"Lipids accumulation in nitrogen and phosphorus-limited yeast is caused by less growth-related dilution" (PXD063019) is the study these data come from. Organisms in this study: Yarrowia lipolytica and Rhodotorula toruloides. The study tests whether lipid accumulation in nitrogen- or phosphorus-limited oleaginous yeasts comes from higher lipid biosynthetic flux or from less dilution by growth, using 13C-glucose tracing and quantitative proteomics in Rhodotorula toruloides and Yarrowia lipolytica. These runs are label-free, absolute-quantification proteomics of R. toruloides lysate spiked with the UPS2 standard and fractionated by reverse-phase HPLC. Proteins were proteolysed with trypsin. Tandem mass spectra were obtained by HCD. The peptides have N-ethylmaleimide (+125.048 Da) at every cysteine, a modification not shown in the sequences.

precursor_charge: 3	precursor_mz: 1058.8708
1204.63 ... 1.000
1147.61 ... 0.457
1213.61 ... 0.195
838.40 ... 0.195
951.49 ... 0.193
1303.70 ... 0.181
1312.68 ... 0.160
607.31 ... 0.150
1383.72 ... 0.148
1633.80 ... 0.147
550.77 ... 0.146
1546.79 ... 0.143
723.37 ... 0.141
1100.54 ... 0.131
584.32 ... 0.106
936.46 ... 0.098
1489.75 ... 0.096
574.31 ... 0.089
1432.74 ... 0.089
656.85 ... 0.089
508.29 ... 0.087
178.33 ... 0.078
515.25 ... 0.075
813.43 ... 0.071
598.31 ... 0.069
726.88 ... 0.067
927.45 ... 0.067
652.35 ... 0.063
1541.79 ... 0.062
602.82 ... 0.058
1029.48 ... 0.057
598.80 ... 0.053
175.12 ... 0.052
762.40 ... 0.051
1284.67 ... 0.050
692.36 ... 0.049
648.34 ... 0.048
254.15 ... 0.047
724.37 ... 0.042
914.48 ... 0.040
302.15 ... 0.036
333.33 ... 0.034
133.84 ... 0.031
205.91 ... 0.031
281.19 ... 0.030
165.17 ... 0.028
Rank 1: QREAVTQTDALVASASGGEVGPVLDNTGLYR
ID confidence: 90%
Alternatives: RQEAVTQTDALVASASGGEVGPVLDNTGLYR (prob. 5%)
The peaks leave doubt about the order of one residue pair.
Mods: none
Elemental formula: C134H220N40O49
Mass error: -1.5 ppm
Observed mass: 3173.591 Da
Peak assignments (top candidate):
175.12 → y(1)
254.15 → internal VGP
508.29 → y(4)
515.25 → b(9)++
550.77 → b(10)++
574.31 → y(10)++
584.32 → b(5)
598.31 → b(11)-H2O++
598.80 → b(11)-NH3++
602.82 → y(11)++
607.31 → b(11)++
648.34 → b(12)-NH3++
652.35 → y(12)++
656.85 → b(12)++
692.36 → b(13)++
723.37 → y(6)
726.88 → b(14)-H2O++
762.40 → b(15)-H2O++
813.43 → b(7)
838.40 → y(7)
914.48 → b(8)
927.45 → b(19)-H2O++
936.46 → b(19)++
951.49 → y(8)
1029.48 → b(9)
1100.54 → b(10)
1147.61 → y(10)
1204.63 → y(11)
1213.61 → b(11)
1303.70 → y(12)
1312.68 → b(12)
1383.72 → b(13)
1432.74 → y(13)
1489.75 → y(14)
1541.79 → b(15)
1546.79 → y(15)
1633.80 → y(16)